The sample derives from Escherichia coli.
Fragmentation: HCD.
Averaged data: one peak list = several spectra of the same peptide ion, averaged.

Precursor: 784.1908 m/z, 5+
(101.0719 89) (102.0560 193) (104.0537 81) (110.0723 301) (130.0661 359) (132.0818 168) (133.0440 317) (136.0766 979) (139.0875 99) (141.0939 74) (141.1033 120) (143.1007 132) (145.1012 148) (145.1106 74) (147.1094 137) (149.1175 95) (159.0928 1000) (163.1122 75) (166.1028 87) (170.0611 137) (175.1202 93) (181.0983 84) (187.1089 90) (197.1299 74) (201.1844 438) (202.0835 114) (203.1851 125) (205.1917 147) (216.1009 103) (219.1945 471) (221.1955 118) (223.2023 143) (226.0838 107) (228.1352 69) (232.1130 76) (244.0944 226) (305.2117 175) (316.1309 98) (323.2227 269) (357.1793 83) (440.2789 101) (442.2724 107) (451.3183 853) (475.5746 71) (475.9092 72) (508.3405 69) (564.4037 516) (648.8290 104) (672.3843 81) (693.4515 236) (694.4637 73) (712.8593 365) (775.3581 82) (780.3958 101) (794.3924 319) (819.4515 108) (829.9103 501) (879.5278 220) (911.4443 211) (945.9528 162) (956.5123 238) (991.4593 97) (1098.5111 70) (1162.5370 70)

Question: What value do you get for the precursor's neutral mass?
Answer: The m/z less the proton mass (1.00728), all multiplied by 5, is 3915.918 Da.

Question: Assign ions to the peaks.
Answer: 101.0719 imm. Q | 102.0560 imm. E | 104.0537 imm. M | 110.0723 imm. H | 133.0440 imm. C(cam) | 136.0766 imm. Y | 159.0928 imm. W | 187.1089 int(SV) | 202.0835 int(NS) | 216.1009 int(NE-CO) | 226.0838 int(NE-H2O) | 228.1352 int(LN) | 244.0944 int(NE) | 305.2117 cleaved tag | 316.1309 int(WE) | 357.1793 int(NEL) | 442.2724 b1 | 451.3183 y1 | 475.5746 b9+++ | 475.9092 b9+++ M+1 | 564.4037 y2 | 648.8290 b8++ | 672.3843 b3 | 693.4515 y3 | 694.4637 y3 M+1 | 712.8593 b9++ | 775.3581 b16+++ | 794.3924 b10++ | 819.4515 b4 | 829.9103 b11++ | 879.5278 y4 | 911.4443 b12++ | 956.5123 b5 | 991.4593 b13++ | 1162.5370 b16++

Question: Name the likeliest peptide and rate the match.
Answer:
1. [iTRAQ8plex]-HMVFHPNEQYAYC[Carbamidomethyl]VNELNSSVDVWELK[iTRAQ8plex], probability 0.99

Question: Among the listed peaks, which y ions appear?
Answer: y1, y2, y3 and y4.